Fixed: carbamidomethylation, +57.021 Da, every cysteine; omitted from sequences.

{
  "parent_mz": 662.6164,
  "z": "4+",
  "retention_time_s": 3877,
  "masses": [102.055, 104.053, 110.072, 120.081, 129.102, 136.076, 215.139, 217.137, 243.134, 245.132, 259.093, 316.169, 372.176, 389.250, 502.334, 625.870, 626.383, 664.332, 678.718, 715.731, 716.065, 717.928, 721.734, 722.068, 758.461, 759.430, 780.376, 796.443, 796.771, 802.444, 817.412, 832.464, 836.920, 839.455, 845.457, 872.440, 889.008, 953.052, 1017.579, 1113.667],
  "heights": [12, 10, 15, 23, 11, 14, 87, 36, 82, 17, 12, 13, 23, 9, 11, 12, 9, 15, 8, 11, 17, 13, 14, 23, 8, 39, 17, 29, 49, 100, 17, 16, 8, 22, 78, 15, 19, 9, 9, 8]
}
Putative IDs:
#1 IEELEEKLNDALHQKQ(deam)LLTLRL - 45%
#2 IEELEEKLNDALHQ(deam)KQLLTLRL - 40%
From protein: Progesterone-induced-blocking factor 1 (PIBF1, Q8WXW3)
Position in protein: 85-106
Taxon: Homo sapiens
Fragment ions, assuming the first: 102.055 = E immonium | 110.072 = H immonium | 215.139 = a2 | 243.134 = b2 | 259.093 = int EE | 372.176 = b3 | 502.334 = y4 | 625.870 = y10++ | 678.718 = y17+++ | 716.065 = b18+++ | 717.928 = y12++ | 721.734 = y18+++ | 722.068 = y18+++ iso1 | 759.430 = y19+++ | 802.444 = y20+++ | 832.464 = y14++ | 839.455 = b21+++ | 845.457 = y21+++ | 889.008 = y15++ | 953.052 = y16++ | 1017.579 = y17++ | 1113.667 = y9

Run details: This one is from Homo sapiens. Experimental condition: strain: Jurkat; extract: K-GG peptide immunoprecipitation; method: SILAC triple labelling (light/medium/heavy), basic reversed-phase fractionation; fraction: basic reversed-phase fraction 3. Note that fragmentation was by HCD.